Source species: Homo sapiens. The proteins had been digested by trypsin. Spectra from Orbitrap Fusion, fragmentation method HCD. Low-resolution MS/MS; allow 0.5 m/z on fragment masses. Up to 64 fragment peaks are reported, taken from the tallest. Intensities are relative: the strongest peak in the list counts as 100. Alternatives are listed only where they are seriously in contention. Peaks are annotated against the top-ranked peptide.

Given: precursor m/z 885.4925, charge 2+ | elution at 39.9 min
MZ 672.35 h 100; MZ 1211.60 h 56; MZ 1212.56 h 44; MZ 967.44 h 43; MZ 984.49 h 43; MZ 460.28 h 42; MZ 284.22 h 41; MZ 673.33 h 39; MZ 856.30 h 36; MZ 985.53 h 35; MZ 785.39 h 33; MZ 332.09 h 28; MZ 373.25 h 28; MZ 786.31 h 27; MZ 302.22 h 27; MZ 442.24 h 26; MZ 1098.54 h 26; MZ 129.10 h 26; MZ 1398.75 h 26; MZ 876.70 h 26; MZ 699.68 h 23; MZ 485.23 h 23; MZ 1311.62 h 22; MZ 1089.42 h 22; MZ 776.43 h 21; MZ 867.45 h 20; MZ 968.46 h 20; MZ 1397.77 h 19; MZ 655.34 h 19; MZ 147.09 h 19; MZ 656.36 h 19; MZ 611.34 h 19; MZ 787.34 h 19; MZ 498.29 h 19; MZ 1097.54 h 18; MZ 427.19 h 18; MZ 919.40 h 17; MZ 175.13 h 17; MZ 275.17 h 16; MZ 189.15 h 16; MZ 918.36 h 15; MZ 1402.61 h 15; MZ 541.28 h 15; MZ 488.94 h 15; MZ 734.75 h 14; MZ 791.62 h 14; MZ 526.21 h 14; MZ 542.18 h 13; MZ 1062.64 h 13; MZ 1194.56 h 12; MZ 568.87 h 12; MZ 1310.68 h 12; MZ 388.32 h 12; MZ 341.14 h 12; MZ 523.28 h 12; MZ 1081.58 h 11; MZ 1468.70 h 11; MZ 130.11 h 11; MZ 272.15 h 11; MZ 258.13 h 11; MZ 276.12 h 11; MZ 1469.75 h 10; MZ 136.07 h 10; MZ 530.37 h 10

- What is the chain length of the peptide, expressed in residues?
  Residues: 17.

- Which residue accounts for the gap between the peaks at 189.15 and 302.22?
  They sit 113.07 apart, and that matches leucine or isoleucine (L/I) (residue mass 113.08).

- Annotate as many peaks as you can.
  672.35 = y6; 1211.60 = y11; 1212.56 = y11 iso1; 967.44 = b10-H2O or y9-NH3; 984.49 = y9; 460.28 = y4; 284.22 = b3-H2O; 856.30 = y8; 785.39 = y7; 332.09 = y3; 373.25 = b4; 302.22 = b3; 442.24 = b5-H2O or y4-H2O; 1098.54 = b11; 129.10 = y1-H2O; 876.70 = precursor-H2O++; 1397.77 = y13; 655.34 = b7-H2O or y6-NH3; 147.09 = y1; 1097.54 = y10; 275.17 = y2; 189.15 = b2; 541.28 = b6-H2O; 791.62 = y15++; 1310.68 = y12 or b13; 1081.58 = b11-NH3; 1468.70 = y14; 258.13 = y2-NH3; 1469.75 = y14 iso1

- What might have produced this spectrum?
    STLASVNIQALPDKGQK, probability 0.99